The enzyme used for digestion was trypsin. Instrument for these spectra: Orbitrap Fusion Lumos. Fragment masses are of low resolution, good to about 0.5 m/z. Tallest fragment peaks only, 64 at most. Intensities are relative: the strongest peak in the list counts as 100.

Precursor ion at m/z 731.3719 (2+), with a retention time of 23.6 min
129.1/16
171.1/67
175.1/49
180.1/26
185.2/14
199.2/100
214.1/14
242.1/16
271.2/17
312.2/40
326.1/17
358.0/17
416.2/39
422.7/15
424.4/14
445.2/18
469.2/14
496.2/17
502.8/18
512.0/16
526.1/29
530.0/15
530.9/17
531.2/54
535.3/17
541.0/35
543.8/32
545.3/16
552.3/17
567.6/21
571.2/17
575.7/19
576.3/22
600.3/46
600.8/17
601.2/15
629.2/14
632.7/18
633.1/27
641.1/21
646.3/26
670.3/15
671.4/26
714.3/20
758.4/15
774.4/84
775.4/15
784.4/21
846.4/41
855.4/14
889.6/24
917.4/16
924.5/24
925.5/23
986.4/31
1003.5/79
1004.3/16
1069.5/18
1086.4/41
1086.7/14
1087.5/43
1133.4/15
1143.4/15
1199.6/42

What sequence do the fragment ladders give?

The precursor at m/z 731.3719, charge 2+, has a neutral mass of 1460.729 Da.

y ions: C-terminus first, starting mass water plus a proton (19.018):
y1 175.1: +156.1 = R
y? 416.2: +241.1 = a gap consistent with K/Q + L/I
y? 531.2: +115.0 = D
y? 646.3: +115.1 = D
y? 774.4: +128.1 = K/Q
y? 889.6: +115.2 = D
y? 1003.5: +113.9 = N
Going from the last y ion to the whole peptide (MH+): 458.2 = residues not identified by this step

The b series is read from the N-terminus and starts from a proton (1.007):
b2 199.2: +198.2 = a gap consistent with P + T, or V + V
b3 312.2: +113.0 = L/I

Between the cleavages of b 312.2 and y 1003.5, by the precursor mass: 147.0 = tentatively F, or M(+15.99)

That gives <gap 198.2>L<gap 147.0>ND(K/Q)DD<gap 241.1>R; these steps do not settle the rest. Read L as L or I.

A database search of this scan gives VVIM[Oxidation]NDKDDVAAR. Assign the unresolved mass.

198.2: VV, 198.137 by calculation
147.0: M[Oxidation], 147.035 by calculation
241.1: VAA, 241.143 by calculation
The whole peptide comes to 1460.729 Da, against 1460.729 measured.

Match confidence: 99%
Peak assignments: 171.1 [a2], 175.1 [y1], 199.2 [b2], 312.2 [b3], 416.2 [y4], 445.2 [y8++], 531.2 [y5], 545.3 [a5], 575.7 [y10++], 646.3 [y6], 670.3 [b6-H2O], 671.4 [b6-NH3], 774.4 [y7], 775.4 [y7 M+1], 889.6 [y8], 986.4 [y9-NH3], 1003.5 [y9], 1004.3 [y9 M+1], 1199.6 [b11-NH3]